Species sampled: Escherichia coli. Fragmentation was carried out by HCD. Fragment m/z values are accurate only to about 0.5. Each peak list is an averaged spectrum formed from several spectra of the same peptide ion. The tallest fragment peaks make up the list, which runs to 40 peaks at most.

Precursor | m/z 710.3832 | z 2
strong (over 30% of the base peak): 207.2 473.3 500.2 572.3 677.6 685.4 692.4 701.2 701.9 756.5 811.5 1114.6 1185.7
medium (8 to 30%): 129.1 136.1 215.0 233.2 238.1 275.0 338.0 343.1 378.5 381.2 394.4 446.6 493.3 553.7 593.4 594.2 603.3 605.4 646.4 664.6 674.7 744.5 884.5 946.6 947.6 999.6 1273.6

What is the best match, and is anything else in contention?
AYADDKAIVGGIAR (very strong)

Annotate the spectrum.
| m/z | ion |
|---|---|
| 136.1 | immonium Y |
| 207.2 | a2 |
| 343.1 | y7^2+ |
| 473.3 | y5 |
| 500.2 | y10^2+ |
| 572.3 | y6 |
| 593.4 | y12^2+ |
| 646.4 | b6-H2O |
| 674.7 | y13^2+ |
| 685.4 | y7 |
| 701.2 | precursor-H2O^2+ |
| 756.5 | y8 |
| 884.5 | y9 |
| 947.6 | b9 |
| 999.6 | y10 |
| 1114.6 | y11 |
| 1185.7 | y12 |